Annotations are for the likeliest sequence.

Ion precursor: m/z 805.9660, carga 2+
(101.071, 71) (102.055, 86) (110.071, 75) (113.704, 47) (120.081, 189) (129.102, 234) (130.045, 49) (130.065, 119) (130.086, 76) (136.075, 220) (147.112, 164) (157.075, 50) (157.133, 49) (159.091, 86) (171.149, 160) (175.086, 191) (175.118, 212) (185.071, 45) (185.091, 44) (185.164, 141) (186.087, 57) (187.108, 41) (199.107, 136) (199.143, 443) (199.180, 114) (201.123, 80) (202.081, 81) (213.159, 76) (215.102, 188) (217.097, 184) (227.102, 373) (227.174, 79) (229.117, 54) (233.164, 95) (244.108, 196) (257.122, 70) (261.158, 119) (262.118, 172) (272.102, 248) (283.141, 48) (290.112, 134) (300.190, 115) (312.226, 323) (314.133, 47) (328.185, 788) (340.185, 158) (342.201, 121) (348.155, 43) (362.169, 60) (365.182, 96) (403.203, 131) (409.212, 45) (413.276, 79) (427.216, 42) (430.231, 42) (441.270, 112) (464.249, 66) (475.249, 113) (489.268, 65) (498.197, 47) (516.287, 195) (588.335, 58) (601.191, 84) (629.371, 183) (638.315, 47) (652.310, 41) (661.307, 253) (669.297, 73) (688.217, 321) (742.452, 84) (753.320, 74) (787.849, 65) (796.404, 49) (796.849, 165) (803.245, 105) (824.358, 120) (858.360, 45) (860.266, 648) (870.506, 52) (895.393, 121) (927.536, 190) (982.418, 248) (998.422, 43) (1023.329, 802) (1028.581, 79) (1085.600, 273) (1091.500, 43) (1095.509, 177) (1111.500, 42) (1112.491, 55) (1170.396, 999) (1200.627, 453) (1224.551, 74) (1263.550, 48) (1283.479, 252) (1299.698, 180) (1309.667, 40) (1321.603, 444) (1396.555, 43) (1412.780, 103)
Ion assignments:
175.118	y_1 +R
403.203	y_3 +NN
516.287	y_4 +I
629.371	y_5 +I
742.452	y_6 +I
870.506	y_7 +Q
927.536	y_8 +G
1028.581	y_9 +T
1085.600	y_10 +G
1200.627	y_11 +D
1299.698	y_12 +V
1412.780	y_13 +L
199.143	b_2 +VV
312.226	b_3 +L
171.149	a_2
328.185	internal LVD
101.071	Q immonium
Best hit: VVLVDGTGQIIINNR
Estimated probability: 99%
PTMs: none
Formula: C70H123N21O22
Precursor mass error: +1.4 ppm
Bonds covered: 12 of 14
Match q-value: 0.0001
Taxon: Marchantia polymorpha
Residues whose order the peaks leave open: none

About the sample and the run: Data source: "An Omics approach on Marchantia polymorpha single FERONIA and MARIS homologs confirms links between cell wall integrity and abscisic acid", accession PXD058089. The material is from Marchantia polymorpha. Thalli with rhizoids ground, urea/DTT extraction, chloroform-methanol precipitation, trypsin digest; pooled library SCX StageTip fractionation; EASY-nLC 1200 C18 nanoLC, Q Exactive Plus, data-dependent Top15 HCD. Sample details: run type: fraction series; material: thallus with rhizoids; pooled conditions: Tak-1, Tak-2, Mpfer-1, Mpmri-1; extract: strong cation exchange fractionation; fraction: SCX fraction 7. Cleaved with trypsin. Tandem mass spectra were obtained on Q Exactive Plus by means of HCD fragmentation.